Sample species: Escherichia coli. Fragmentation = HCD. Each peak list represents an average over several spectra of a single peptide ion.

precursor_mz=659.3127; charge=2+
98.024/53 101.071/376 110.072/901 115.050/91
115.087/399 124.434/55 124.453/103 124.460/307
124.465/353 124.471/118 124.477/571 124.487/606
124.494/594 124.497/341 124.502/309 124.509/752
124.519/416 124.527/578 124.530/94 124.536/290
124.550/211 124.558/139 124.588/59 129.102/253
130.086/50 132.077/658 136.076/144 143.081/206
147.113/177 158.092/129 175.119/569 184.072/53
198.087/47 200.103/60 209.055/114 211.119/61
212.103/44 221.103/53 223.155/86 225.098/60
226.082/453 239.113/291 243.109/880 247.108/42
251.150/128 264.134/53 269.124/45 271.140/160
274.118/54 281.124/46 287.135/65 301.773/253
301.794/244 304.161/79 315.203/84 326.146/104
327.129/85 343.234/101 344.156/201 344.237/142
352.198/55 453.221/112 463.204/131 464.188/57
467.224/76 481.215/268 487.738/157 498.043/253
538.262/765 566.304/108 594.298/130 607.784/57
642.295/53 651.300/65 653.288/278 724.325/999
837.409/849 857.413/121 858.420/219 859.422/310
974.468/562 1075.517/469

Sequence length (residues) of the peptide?
Length: 11 residues.

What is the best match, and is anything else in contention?
NQTHLADAYER
Confidence: 0.99
Also possible: none close

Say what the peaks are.
101.071 is Imm-Q, 110.072 is Imm-H, 136.076 is Imm-Y, 158.092 is y1-NH3, 175.119 is y1, 211.119 is internal TH-CO, 221.103 is internal TH-H2O, 223.155 is internal HL-CO, 225.098 is b2-H2O, 226.082 is b2-NH3, 239.113 is internal TH, 243.109 is b2, 251.150 is internal HL, 287.135 is y2-NH3, 304.161 is y2, 326.146 is b3-H2O, 327.129 is b3-NH3, 344.156 is b3, 352.198 is internal THL, 453.221 is a4, 463.204 is b4-H2O, 464.188 is b4-NH3, 467.224 is y3, 481.215 is b4, 487.738 is y8^2, 538.262 is y4, 566.304 is a5, 594.298 is b5, 653.288 is y5, 724.325 is y6, 837.409 is y7, 974.468 is y8, 1075.517 is y9

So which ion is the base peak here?
The peak at m/z 724.325 belongs to y6, i.e. the last 6 residues (ADAYER), charge 1+.

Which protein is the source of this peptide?
Glucose-6-phosphate 1-dehydrogenase (zwf, P0AC53), residues 413 to 423.

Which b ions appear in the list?
b2, b3, b4 and b5.